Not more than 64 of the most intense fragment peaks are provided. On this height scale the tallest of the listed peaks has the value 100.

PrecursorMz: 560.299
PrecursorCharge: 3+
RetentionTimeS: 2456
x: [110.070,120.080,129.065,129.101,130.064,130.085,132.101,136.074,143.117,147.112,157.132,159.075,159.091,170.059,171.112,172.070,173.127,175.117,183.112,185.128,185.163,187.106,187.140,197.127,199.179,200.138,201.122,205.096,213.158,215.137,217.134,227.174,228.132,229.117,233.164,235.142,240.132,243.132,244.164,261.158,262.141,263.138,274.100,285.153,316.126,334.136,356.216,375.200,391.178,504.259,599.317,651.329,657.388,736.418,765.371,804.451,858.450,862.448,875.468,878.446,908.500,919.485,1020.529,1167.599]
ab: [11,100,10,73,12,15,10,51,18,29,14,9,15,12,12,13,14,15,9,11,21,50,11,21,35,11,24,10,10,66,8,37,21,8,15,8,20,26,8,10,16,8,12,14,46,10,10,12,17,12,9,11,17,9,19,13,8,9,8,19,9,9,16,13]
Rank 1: AGVNGLFTDFPDKAVK [very high]
PTMs: none
Monoisotopic mass: 1677.8726 Da
Matched intensity: 29%
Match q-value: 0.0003
Measured neutral mass: 1677.875 Da
Fragment matches:
mz,ion
147.112,y1+
657.388,y6+
804.451,y7+
919.485,y8+
1020.529,y9+
1167.599,y10+
129.065,b2+
228.132,b3+
129.101,y1-H2O+
130.085,y1-NH3+
200.138,a3+
285.153,internal-NGL
120.080,Imm-F

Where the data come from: Digestion enzyme: trypsin. The peptide ions were fragmented by HCD; the mass spectrometer was Orbitrap Exploris 480.